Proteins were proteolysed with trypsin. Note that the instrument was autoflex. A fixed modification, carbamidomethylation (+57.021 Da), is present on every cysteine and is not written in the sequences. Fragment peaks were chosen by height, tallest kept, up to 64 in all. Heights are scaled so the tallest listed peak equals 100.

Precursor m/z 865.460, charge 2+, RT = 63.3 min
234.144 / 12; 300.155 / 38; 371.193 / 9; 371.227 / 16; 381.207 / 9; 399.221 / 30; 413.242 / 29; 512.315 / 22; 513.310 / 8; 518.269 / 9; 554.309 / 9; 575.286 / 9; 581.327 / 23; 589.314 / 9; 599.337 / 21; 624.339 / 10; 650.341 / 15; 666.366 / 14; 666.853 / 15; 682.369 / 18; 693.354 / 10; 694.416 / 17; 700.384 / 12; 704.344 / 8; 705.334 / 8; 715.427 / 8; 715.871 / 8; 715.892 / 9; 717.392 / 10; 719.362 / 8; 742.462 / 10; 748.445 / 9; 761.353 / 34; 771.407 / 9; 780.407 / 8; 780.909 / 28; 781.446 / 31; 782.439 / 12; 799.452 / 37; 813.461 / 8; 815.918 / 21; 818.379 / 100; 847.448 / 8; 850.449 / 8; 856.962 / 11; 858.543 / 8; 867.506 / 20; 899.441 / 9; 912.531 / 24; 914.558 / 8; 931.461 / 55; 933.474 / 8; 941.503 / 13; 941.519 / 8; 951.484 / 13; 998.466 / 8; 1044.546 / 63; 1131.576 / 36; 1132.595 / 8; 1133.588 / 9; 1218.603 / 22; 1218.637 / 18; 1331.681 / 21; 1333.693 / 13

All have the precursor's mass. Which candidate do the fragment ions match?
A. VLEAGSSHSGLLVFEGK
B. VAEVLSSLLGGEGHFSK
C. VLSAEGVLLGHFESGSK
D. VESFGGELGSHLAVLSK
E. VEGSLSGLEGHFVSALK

Best fit: B

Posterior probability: 99%
Identified fragments: y2 = 234.144, y3 = 381.207, y4 = 518.269, y5 = 575.286, y6 = 704.344, y7 = 761.353, y8 = 818.379, y9 = 931.461, y10 = 1044.546, y11 = 1131.576, y12 = 1218.603, y13 = 1331.681, y14++ = 715.892, y15++ = 780.407, y16++ = 815.918, b3 = 300.155, b4 = 399.221, b5 = 512.315, b6 = 599.337, b8 = 799.452, b9 = 912.531, y15-H2O++ = 771.407, b6-H2O = 581.327, b8-H2O = 781.446, a4 = 371.227, parent-NH3++ = 856.962